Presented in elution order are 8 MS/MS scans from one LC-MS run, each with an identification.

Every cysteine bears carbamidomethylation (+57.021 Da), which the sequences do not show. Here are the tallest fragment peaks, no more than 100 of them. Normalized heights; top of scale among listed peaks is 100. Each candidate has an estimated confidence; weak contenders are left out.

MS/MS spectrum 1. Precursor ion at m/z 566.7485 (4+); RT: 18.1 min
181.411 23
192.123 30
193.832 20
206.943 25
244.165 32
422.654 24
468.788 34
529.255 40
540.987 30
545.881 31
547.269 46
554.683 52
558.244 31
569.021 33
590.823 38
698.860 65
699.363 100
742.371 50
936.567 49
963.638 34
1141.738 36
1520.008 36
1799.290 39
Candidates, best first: {"SSDSDSDSSSEDEPPKNQKPK": "90%"}
Explained intensity: 41%
From protein: Nucleolar and coiled-body phosphoprotein 1 (NOLC1, Q14978)
Annotated peaks: y12++ 13C at 699.363, y12++ at 698.860, y13++ at 742.371, y8 at 936.567, y10++ at 590.823, y8++ at 468.788, y2 at 244.165

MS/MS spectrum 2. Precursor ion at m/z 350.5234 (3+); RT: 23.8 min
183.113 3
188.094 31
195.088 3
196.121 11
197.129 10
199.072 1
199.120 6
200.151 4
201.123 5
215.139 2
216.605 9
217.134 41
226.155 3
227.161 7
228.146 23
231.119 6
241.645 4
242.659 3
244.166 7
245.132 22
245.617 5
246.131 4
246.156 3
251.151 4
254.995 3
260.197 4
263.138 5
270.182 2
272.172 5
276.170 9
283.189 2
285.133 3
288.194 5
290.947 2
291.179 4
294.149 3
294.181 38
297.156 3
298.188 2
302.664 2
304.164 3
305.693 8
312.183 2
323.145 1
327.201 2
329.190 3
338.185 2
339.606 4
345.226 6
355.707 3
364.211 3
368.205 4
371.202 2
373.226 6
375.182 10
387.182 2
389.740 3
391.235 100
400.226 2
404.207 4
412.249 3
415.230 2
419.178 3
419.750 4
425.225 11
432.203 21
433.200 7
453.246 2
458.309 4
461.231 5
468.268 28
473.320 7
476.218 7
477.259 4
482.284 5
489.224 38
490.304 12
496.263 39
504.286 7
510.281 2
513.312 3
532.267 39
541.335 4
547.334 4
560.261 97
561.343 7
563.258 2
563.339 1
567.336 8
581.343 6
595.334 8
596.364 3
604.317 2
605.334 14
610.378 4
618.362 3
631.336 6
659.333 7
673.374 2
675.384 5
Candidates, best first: {"RAM[Oxidation]GGAVPFK": "99%"}
Explained intensity: 62%
From protein: Phosphoserine phosphatase (PSPH, P78330)
Annotated peaks: y3 at 391.235, b6 at 560.261, b6-CH4SO at 496.263, a6 at 532.267, y2 at 294.181, b5 at 489.224, b3++ at 188.094, b2 at 228.146, b4 at 432.203, y4 at 490.304, b5-CH4SO at 425.225, y3++ at 196.121, int VP at 197.129, b3 at 375.182, b4++ at 216.605, y2-H2O at 276.170, b7-CH4SO at 595.334, b7 at 659.333, y5 at 561.343, y3-H2O at 373.226, a7 at 631.336, y7 at 675.384, a5 at 461.231, a2 at 200.151, b4-CH4SO at 368.205, a4 at 404.207, y6 at 618.362, parent-CH4SO+++ at 329.190

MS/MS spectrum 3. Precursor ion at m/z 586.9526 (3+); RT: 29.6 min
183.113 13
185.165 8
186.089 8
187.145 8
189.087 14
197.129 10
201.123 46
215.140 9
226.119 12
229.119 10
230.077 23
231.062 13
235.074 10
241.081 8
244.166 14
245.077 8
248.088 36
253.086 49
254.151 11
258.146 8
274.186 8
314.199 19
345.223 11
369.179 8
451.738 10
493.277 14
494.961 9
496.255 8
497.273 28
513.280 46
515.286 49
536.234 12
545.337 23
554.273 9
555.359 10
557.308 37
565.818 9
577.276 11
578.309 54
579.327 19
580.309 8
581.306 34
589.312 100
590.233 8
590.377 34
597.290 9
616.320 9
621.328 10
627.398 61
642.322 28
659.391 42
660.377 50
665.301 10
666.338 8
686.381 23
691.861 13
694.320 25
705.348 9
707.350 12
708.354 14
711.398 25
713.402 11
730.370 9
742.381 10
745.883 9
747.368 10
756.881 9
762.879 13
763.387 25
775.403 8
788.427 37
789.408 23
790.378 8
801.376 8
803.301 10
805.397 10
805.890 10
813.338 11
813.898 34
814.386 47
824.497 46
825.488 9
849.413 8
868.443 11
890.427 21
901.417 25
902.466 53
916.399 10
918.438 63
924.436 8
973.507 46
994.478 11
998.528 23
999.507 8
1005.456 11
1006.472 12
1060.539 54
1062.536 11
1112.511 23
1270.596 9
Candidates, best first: {"KLDGTPVIKGDEEEDN": "90%"}
Explained intensity: 15%
From protein: Dynein axonemal light chain 1 (DNAL1, Q4LDG9)
Annotated peaks: b5 at 515.286, b8 at 824.497, y2 at 248.088, b15++ at 813.898, b5-H2O at 497.273, b7 at 711.398, y2-H2O at 230.077, y2-NH3 at 231.062, b13++ at 691.861, b14-H2O++ at 747.368, b15-NH3++ at 805.397, b5++ at 258.146

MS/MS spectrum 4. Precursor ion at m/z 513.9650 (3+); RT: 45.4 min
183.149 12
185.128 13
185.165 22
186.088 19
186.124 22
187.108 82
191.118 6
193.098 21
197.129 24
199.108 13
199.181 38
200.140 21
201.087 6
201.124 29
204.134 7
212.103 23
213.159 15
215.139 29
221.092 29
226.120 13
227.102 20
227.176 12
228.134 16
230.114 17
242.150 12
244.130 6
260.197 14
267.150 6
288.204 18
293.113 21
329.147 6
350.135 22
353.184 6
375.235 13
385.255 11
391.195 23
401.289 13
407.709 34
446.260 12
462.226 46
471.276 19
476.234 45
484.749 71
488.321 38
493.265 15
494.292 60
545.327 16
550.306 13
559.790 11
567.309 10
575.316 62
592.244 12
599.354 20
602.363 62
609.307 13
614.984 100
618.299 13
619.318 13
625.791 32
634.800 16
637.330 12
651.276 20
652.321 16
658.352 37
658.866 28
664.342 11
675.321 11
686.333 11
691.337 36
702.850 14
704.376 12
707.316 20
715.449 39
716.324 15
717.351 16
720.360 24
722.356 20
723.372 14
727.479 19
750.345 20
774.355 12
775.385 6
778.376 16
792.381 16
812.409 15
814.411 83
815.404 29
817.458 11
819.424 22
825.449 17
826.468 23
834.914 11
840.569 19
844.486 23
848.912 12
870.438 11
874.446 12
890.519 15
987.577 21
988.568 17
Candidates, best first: {"AKQVTAPELNSIIR": "90%"}
Explained intensity: 12%
From protein: TLE family member 5 (TLE5, Q08117)
Annotated peaks: y5 at 602.363, y6 at 715.449, y4 at 488.321, y7 at 844.486, b2 at 200.140, b6 at 599.354, y8++ at 471.276, y2 at 288.204, b8 at 825.449, y3 at 401.289
Probably co-isolated: TDKVFEVM[Oxidation]LATDR/3 at m/z 514.26, with y3 at 391.195, y5 at 575.316, b6 at 720.360, y6 at 722.356, b7 at 819.424

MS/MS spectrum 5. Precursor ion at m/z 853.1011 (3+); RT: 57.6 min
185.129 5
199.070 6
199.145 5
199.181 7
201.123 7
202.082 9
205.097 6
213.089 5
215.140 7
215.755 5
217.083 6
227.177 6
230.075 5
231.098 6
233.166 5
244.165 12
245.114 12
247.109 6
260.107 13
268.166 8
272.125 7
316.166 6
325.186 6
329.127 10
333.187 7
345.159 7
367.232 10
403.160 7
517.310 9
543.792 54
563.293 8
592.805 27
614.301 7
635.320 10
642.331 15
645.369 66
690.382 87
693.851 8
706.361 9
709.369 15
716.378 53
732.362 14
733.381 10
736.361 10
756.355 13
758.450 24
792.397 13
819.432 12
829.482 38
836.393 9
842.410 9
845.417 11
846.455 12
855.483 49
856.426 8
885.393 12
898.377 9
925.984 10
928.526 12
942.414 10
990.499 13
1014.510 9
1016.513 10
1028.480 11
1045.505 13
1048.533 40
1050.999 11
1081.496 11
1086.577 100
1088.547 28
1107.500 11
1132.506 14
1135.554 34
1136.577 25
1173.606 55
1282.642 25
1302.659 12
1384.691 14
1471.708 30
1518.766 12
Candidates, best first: {"VCLKPGLSEEAAESPCALGAALSAR": "90%"}
Explained intensity: 41%
From protein: Delta-like protein 3 (DLL3, Q9NYJ7)
Annotated peaks: y11 at 1086.577, y7 at 645.369, y12 at 1173.606, y11++ at 543.792, b8 at 855.483, y9 at 829.482, b14 at 1471.708, b11++ at 592.805, y8 at 758.450, b13 at 1384.691, b2 at 260.107, y13 at 1302.659, int PCA at 329.127, b14++ at 736.361, y5 at 517.310, int PGL at 268.166, int CAL at 345.159, int EAA at 272.125, y3 at 333.187, y3-NH3 at 316.166

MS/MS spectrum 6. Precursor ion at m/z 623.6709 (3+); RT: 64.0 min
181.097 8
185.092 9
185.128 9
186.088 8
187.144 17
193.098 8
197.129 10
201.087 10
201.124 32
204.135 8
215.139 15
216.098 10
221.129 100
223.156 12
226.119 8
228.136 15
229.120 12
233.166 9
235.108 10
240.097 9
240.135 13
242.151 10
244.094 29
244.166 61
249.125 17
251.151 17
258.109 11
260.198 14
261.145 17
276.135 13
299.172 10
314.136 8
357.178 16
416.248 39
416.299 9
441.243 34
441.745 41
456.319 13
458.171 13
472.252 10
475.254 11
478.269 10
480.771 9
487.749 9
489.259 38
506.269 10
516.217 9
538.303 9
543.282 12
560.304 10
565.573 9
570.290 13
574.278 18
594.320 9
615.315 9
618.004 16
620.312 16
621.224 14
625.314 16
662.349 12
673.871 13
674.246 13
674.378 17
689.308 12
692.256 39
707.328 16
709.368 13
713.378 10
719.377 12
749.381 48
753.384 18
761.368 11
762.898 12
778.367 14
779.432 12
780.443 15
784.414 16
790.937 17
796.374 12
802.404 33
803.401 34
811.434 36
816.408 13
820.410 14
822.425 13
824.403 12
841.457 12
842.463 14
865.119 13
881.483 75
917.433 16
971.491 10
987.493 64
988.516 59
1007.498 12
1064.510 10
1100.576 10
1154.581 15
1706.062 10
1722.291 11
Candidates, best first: {"HLKLFGYEPTIYYPK": "90%"}
Explained intensity: 20%
From protein: NAD(P)H-hydrate epimerase (NAXE, Q8NCW5)
Annotated peaks: y7 at 881.483, y2 at 244.166, b8 at 988.516, y7++ at 441.243, b2 at 251.151, parent-NH3+++ at 618.004, y6 at 784.414, b7-NH3 at 842.463, y4 at 570.290, a2 at 223.156, b9++ at 543.282, b7-H2O at 841.457, b8-NH3 at 971.491

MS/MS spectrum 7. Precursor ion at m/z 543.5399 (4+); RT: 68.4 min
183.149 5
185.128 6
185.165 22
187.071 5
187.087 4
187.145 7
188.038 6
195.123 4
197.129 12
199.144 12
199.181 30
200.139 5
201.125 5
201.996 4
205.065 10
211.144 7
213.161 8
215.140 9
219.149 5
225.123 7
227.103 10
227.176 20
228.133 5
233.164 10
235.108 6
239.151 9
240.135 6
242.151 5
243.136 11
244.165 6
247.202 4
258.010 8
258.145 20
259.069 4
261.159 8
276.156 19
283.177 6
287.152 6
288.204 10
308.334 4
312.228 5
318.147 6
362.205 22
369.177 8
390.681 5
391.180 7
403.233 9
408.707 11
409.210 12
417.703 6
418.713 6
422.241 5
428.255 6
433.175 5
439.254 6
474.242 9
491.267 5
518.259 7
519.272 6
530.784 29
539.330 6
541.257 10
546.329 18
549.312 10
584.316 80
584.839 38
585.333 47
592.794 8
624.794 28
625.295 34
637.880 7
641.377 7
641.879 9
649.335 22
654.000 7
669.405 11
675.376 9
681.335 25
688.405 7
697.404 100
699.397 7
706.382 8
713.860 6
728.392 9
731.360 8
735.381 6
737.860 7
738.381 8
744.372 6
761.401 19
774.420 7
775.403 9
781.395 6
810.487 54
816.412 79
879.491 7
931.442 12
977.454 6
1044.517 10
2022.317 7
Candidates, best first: {"NRELAILLGM[Oxidation]LDPAEKDEK": "99%"}
Explained intensity: 43%
From protein: Peroxiredoxin-6 (PRDX6, P30041)
Annotated peaks: b6 at 697.404, b5 at 584.316, y7 at 816.412, b7 at 810.487, y11++ 13C at 625.295, y11++ at 624.794, y12++ at 681.335, y12-CH4SO++ at 649.335, y2-H2O at 258.145, y2 at 276.156, y7++ 13C at 409.210, y8 at 931.442, y7++ at 408.707, a6 at 669.405, y9 at 1044.517, y11-CH4SO++ at 592.794, y3 at 391.180, y4 at 519.272, int LGM[Oxidation] at 318.147, int GM[Oxidation]LD at 433.175, y3-H2O++ at 187.087

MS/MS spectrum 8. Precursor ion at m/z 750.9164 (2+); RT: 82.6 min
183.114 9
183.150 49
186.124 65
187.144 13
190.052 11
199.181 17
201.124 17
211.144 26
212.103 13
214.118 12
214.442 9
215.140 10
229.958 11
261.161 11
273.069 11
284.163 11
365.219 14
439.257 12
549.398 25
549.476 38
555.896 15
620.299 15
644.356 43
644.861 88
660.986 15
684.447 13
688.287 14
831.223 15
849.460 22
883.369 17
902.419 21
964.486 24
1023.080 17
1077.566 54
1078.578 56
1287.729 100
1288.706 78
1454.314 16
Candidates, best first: {"NVPLLDWQGIFAK": "90%"}
Explained intensity: 32%
From protein: Endogenous retroviral envelope protein HEMO (ERVMER34-1, Q9H9K5)
Annotated peaks: a2 at 186.124, y9 13C at 1078.578, y9 at 1077.566, y11++ at 644.356, y8 at 964.486, y7 at 849.460, y2-NH3 at 201.124, y3 at 365.219, int PLLD at 439.257, b2 at 214.118

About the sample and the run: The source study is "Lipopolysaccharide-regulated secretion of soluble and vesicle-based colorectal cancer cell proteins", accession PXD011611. The analysed material came from Homo sapiens. The peptides result from digestion with trypsin. Setup: Q Exactive, HCD.